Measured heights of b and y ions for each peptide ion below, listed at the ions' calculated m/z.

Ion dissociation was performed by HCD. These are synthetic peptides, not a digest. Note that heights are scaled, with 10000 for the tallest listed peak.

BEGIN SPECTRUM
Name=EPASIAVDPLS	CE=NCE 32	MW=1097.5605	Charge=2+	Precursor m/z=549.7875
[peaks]
(106.050, 2000) [y1]
(219.134, 1500) [y2]
(316.187, 1700) [y3]
(385.172, 1300) [b4]
(498.256, 1200) [b5]
(569.293, 3000) [b6]
(668.361, 1500) [b7]
(783.388, 10000) [b8]
(880.441, 1200) [b9]
END SPECTRUM

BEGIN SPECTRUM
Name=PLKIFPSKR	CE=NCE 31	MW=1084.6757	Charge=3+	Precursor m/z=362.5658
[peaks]
(175.119, 6099) [y1]
(211.144, 1200) [b2]
(226.665, 200) [b4²⁺]
(244.153, 3401) [y4²⁺]
(300.199, 400) [b5²⁺]
(303.214, 1200) [y2]
(317.687, 300) [y5²⁺]
(339.239, 1000) [b3]
(390.246, 4099) [y3]
(438.277, 1500) [y7²⁺]
(452.323, 700) [b4]
(487.299, 10000) [y4]
(494.819, 900) [y8²⁺]
(599.392, 200) [b5]
(634.367, 3701) [y5]
(747.451, 3501) [y6]
END SPECTRUM

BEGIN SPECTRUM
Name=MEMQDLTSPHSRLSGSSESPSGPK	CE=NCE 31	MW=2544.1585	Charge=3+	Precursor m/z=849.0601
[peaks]
(147.113, 1379) [y1]
(244.166, 1379) [y2]
(261.090, 8276) [b2]
(301.187, 1724) [y3]
(392.131, 1035) [b3]
(485.272, 3447) [y5]
(572.304, 2413) [y6]
(688.344, 1035) [y14²⁺]
(701.346, 690) [y7]
(756.874, 690) [y15²⁺]
(788.378, 690) [y8]
(805.400, 6553) [y16²⁺]
(848.916, 10000) [y17²⁺]
(875.411, 690) [y9]
(899.440, 7930) [y18²⁺]
(932.432, 1035) [y10]
(955.982, 4482) [y19²⁺]
(1013.495, 6553) [y20²⁺]
(1019.464, 690) [y11]
(1077.525, 2069) [y21²⁺]
(1143.045, 2759) [y22²⁺]
(1207.566, 345) [y23²⁺]
(1609.793, 690) [y16]
END SPECTRUM

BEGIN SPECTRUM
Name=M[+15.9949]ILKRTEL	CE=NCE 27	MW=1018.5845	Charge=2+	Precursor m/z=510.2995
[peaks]
(132.102, 600) [y1]
(261.127, 2800) [b2]
(374.211, 1801) [b3]
(380.231, 1500) [b6²⁺]
(436.782, 500) [y7²⁺]
(444.752, 4199) [b7²⁺]
(518.293, 1899) [y4]
(646.388, 4399) [y5]
(658.407, 400) [b5]
(759.472, 10000) [y6]
(872.556, 700) [y7]
END SPECTRUM